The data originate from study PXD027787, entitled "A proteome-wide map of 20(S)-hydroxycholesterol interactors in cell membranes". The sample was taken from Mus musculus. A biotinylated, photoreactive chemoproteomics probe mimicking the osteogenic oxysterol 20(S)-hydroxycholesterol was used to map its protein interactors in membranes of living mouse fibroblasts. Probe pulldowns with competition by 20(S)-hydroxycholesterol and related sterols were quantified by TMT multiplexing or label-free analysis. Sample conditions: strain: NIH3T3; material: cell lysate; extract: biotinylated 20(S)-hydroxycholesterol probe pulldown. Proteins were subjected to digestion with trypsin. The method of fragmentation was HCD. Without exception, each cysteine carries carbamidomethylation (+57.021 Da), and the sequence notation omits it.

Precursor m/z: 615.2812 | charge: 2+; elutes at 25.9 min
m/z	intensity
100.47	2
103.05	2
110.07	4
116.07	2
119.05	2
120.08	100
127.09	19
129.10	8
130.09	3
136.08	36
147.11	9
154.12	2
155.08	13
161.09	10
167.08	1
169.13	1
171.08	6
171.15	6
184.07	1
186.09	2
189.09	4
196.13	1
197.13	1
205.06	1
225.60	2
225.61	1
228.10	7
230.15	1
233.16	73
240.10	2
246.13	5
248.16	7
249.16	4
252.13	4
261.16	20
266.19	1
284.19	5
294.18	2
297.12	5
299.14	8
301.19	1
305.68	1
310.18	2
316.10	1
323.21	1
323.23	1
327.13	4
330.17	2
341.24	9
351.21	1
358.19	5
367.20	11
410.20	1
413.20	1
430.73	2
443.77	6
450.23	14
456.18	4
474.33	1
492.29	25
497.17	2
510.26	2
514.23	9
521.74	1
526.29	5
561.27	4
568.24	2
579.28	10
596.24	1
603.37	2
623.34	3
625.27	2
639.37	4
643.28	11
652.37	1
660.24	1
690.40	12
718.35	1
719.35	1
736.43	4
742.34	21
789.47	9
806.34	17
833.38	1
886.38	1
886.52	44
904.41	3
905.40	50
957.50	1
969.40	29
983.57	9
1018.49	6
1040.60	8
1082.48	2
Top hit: FLYYEM(+15.99)GYK (0.99)
Modifications: oxidation on M6
Theoretical neutral mass: 1228.5474 Da
Precursor error: +0.3 ppm
Matched intensity: 60%
Cleavages seen: 8 of 8
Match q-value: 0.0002
Source protein: Glycerol-3-phosphate dehydrogenase, mitochondrial (Gpd2, Q64521)
Location: 598-606
Measured neutral mass: 1228.548 Da
Annotated peaks:
mz,ion
120.08,F immonium
129.10,y1-H2O
130.09,y1-NH3
136.08,Y immonium
147.11,y1
205.06,int(M(+15.99)G)
233.16,a2
261.16,b2
299.14,int(YY-CO)
310.18,y2
327.13,int(YY)
367.20,y3
450.23,y4-CH4SO
456.18,int(YYE)
497.17,int(YEM(+15.99)G)
514.23,y4
579.28,y5-CH4SO
625.27,y5-H2O
643.28,y5
742.34,y6-CH4SO
806.34,y6
905.40,y7-CH4SO
969.40,y7
1018.49,y8-CH4SO
1082.48,y8